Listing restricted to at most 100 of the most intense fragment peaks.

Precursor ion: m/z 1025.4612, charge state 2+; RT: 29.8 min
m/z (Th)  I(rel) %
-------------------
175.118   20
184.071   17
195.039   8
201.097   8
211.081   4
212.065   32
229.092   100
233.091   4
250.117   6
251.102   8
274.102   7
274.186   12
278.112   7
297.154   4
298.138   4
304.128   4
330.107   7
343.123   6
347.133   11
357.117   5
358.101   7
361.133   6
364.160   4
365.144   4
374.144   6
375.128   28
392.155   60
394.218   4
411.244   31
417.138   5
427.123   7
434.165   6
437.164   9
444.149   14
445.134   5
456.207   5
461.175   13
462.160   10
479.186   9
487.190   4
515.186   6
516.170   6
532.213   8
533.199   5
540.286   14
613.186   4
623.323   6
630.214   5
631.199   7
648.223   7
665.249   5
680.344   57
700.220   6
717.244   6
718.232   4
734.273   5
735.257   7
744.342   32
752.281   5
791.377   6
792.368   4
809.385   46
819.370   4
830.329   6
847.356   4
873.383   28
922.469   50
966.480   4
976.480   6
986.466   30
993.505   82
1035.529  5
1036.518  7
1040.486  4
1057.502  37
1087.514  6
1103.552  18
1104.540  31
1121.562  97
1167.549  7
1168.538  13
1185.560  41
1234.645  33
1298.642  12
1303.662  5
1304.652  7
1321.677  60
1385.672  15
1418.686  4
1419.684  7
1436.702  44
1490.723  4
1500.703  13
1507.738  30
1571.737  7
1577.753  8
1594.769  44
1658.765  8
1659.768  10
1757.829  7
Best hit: NNYSADSIQALEGM(+15.99)EHVR
ID confidence: 99%
PTMs: oxidation on M14
Elemental formula: C84H132N26O32S
Calculated mass: 2048.9222 Da
Error: -7.0 ppm
Intensity explained: 82%
Bond coverage: 15 of 17
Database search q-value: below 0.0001
Protein: DNA gyrase subunit B (gyrB, A5FHP2)
Location: 8-25
Species: Flavobacterium johnsoniae
Stretches of unproven order: G13-M14
Fragment ions: y1 (175.118), a2 (201.097), b2-H2O (211.081), b2-NH3 (212.065), b2 (229.092), int YS-H2O (233.091), int NY-CO (250.117), int YS (251.102), int SAD (274.102), y2 (274.186), int NY (278.112), int NYS-H2O (347.133), int SADS (361.133), a3 (364.160), int NYS (365.144), b3-H2O (374.144), b3-NH3 (375.128), b3 (392.155), y3-NH3 (394.218), y3 (411.244), int YSAD (437.164), b4-H2O (461.175), b4-NH3 (462.160), b4 (479.186), b5-H2O (532.213), b5-NH3 (533.199), y4 (540.286), y5-CH4SO (623.323), b6-NH3 (648.223), b6 (665.249), y6-CH4SO (680.344), b7-H2O (734.273), b7-NH3 (735.257), y6 (744.342), b7 (752.281), y7-CH4SO (809.385), b8-H2O (847.356), y7 (873.383), y8-CH4SO (922.469), y8 (986.466), y9-CH4SO (993.505), y9-NH3 (1040.486), y9 (1057.502), y10-CH4SO (1121.562), y10-H2O (1167.549), y10-NH3 (1168.538), y10 (1185.560), y11-CH4SO (1234.645), y11 (1298.642), y12-CH4SO (1321.677), y12 (1385.672), y13-CH4SO (1436.702), y13 (1500.703), y14-CH4SO (1507.738), y14 (1571.737), y15-CH4SO (1594.769), y15 (1658.765), y15 M+1 (1659.768), y16-CH4SO (1757.829)

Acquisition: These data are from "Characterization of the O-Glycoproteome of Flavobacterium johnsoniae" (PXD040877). The sample was prepared from Flavobacterium johnsoniae UW101. Recorded for this sample: strain: UW101; material: soluble fraction; extract: SDS-PAGE gel bands, trypsin digest. The protein sample was treated with trypsin for digestion. MS used: Orbitrap Fusion Lumos.